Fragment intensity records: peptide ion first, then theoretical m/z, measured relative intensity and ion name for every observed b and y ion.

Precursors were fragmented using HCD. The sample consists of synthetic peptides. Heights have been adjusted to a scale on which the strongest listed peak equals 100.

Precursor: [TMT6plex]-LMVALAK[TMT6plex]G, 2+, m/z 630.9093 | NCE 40
343.254 100 b1
433.297 38 y2
474.295 84 b2
504.334 48 y3
573.363 52 b3
593.393 4 b7^2
617.418 29 y4
644.400 71 b4
688.456 42 y5
757.484 32 b5
787.524 23 y6
828.521 18 b6
918.564 24 y7

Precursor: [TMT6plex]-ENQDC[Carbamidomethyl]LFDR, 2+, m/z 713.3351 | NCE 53
175.119 100 y1
290.146 8 y2
359.213 42 b1
437.214 4 y3
473.256 27 b2
550.298 3 y4
601.314 11 b3
710.329 7 y5
716.341 28 b4
876.372 2 b5

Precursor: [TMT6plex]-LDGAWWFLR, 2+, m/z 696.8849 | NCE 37
175.119 68 y1
288.203 7 y2
343.254 19 b1
435.271 9 y3
458.281 61 b2
515.303 8 b3
586.340 45 b4
621.351 8 y4
772.419 85 b5
807.430 8 y5
878.467 4 y6
935.489 100 y7
958.498 51 b6
1050.516 37 y8
1105.567 27 b7
1218.651 15 b8

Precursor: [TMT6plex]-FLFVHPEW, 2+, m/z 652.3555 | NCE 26
205.097 2 y1
334.140 3 y2
377.239 2 b1
431.193 68 y3
437.263 18 b5^2
485.789 3 b6^2
490.323 3 b2
550.311 48 b7^2
568.251 4 y4
637.391 12 b3
736.460 50 b4
873.518 100 b5

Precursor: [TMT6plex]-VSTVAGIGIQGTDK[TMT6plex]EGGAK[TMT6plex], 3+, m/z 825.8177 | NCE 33
329.239 76 b1
376.276 71 y1
416.271 39 b2
447.313 12 y2
504.334 15 y3
517.318 76 b3
524.332 100 y6^2
561.356 60 y4
581.845 8 y7^2
616.387 72 b4
632.369 5 y8^2
660.880 26 y9^2
687.424 53 b5
690.398 30 y5
724.909 17 y10^2
744.445 85 b6
781.451 12 y11^2
809.962 28 y12^2
857.529 42 b7
866.504 15 y13^2
893.527 20 b14^2
895.015 21 y14^2
914.551 54 b8
930.533 33 y15^2
958.049 7 b15^2
980.067 8 y16^2
986.559 5 b16^2
1027.635 19 b9
1047.656 24 y6
1050.589 7 b18^2
1074.107 20 y18^2
1155.693 11 b10
1162.683 14 y7
1263.731 6 y8
1313.763 5 b12
1320.752 27 y9
1428.790 18 b13
1448.811 12 y10
1618.917 18 y12
1789.022 6 y14

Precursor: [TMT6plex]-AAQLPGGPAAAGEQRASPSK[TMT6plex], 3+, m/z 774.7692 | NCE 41
280.684 1 y3^2
301.207 30 b1
372.244 40 b2
376.276 10 y1
437.769 1 y6^2
463.308 4 y2
500.303 100 b3
501.798 14 y7^2
560.361 25 y3
594.830 2 y9^2
613.387 41 b4
630.349 2 y10^2
647.393 13 y4
665.867 3 y11^2
701.386 2 y12^2
718.430 11 y5
749.912 5 y13^2
767.461 4 b6
778.423 5 y14^2
802.939 1 b15^2
806.934 6 y15^2
824.483 14 b7
838.458 1 b16^2
855.460 42 y16^2
912.002 5 y17^2
1002.589 4 y7
1011.550 2 y19^2
1063.610 2 b10
1188.653 3 y9
1259.691 4 y10
1330.728 2 y11
1401.765 1 y12
1498.818 2 y13
1612.860 2 y15
1709.913 7 y16

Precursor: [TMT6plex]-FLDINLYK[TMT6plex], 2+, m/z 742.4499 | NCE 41
376.276 50 y1
377.239 41 b1
490.323 16 b2
539.339 31 y2
605.350 100 b3
652.423 13 y3
718.434 16 b4
766.466 16 y4
832.477 36 b5
879.550 12 y5
945.561 12 b6
994.577 7 y6
1107.661 6 y7
1108.624 4 b7

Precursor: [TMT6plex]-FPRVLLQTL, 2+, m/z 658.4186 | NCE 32
132.102 12 y1
233.150 45 y2
361.208 9 y3
365.234 3 b4^2
377.239 53 b1
421.777 12 y7^2
470.303 5 y8^2
474.291 2 y4
478.318 20 b6^2
542.347 100 b7^2
592.871 87 b8^2
630.393 10 b3
729.461 2 b4
842.546 7 y7
939.599 58 y8
955.629 12 b6
1083.688 15 b7

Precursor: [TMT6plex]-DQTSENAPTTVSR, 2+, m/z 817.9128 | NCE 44
175.119 72 y1
262.151 19 y2
345.197 100 b1
361.219 14 y3
462.267 12 y4
473.256 35 b2
574.303 29 b3
660.367 24 y6
661.335 26 b4
731.405 15 y7
790.378 42 b5
845.448 19 y8
904.421 60 b6
974.490 7 y9
975.458 33 b7
1061.522 11 y10
1162.570 4 y11
1274.606 3 b10
1290.628 12 y12

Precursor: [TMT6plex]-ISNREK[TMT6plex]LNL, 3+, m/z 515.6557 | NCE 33
132.102 20 y1
246.145 41 y2
343.254 66 b1
350.719 51 b4^2
359.229 7 y3
415.240 24 b5^2
430.286 22 b2
501.319 61 y6^2
544.329 37 b3
558.340 12 y7^2
593.869 7 b6^2
601.856 100 y8^2
700.430 10 b4
716.487 24 y4
845.529 17 y5

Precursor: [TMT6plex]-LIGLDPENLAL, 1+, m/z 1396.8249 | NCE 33
343.254 27 b1
456.338 22 b2
513.360 17 b3
626.444 13 b4
656.361 4 y6
741.471 100 b5
967.566 4 b7
1081.609 6 b8
1194.693 3 b9

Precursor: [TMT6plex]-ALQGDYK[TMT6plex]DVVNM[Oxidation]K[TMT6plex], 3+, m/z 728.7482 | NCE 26
301.207 12 b1
376.276 7 y1
414.291 9 b2
523.311 4 y2
542.350 10 b3
617.863 16 b7^2
637.354 13 y3
675.377 78 b8^2
714.398 70 b5
724.911 33 b9^2
735.923 100 y8^2
736.422 62 y4
774.445 35 b10^2
821.947 16 y10^2
831.467 12 b11^2
835.491 21 y5
877.462 6 b6
885.977 11 y11^2
904.984 6 b12^2
942.519 20 y12^2
950.518 5 y6